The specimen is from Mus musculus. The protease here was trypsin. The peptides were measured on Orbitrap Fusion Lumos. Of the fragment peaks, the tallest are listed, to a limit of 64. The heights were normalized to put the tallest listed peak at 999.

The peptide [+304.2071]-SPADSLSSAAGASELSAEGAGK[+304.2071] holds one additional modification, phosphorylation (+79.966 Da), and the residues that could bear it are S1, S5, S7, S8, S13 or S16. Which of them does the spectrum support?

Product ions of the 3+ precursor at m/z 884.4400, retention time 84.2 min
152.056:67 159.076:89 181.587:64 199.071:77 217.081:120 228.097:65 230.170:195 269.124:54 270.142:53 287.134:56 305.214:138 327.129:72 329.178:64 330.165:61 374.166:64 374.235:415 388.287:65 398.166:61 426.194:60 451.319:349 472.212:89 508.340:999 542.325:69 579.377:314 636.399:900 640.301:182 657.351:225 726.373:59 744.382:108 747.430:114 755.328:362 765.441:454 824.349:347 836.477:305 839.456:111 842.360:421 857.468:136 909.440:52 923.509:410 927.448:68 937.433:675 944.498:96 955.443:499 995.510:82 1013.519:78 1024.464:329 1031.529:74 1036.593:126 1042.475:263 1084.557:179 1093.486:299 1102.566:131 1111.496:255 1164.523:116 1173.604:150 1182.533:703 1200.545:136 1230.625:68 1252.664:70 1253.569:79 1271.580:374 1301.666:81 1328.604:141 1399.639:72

For b1 at 472.212, b3 at 640.301 and b4 at 755.328, S1 gives a match and placement on S5 gives none. Supporting ion data: b4 at 755.328, b5 at 842.360 and b6 at 955.443. Fit: S1, not S7. S1 fits b4 at 755.328, b5 at 842.360 and b6 at 955.443; the alternative, S8, fails to. The peptide is [+304.2071]-S[+79.9663]PADSLSSAAGASELSAEGAGK[+304.2071], with the modification on S1.

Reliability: almost certain
Labelled peaks:
y1 451.319
y2 508.340
y3 579.377
y4 636.399
y5 765.441
y6 836.477
y7 923.509
y8 1036.593
y10 1252.664
b1 472.212
b3 640.301
b4 755.328
b5 842.360
b6 955.443
b7 1042.475
b9 1200.545
b10 1271.580
b11 1328.604
b12 1399.639
y5-H2O 747.430
b3-H3PO4 542.325
b4-H3PO4 657.351
b5-H3PO4 744.382
b5-H2O 824.349
b6-H3PO4 857.468
b6-H2O 937.433
b7-H3PO4 944.498
b7-H2O 1024.464
b8-H3PO4 1031.529
b8-H2O 1111.496
b9-H3PO4 1102.566
b9-H2O 1182.533
b10-H3PO4 1173.604
b10-H2O 1253.569
b11-H3PO4 1230.625
b12-H3PO4 1301.666
a6 927.448
internal SA 159.076
internal SE-H2O 199.071
internal SE 217.081
internal SAAG 287.134
internal SEL 330.165
whole tag 305.214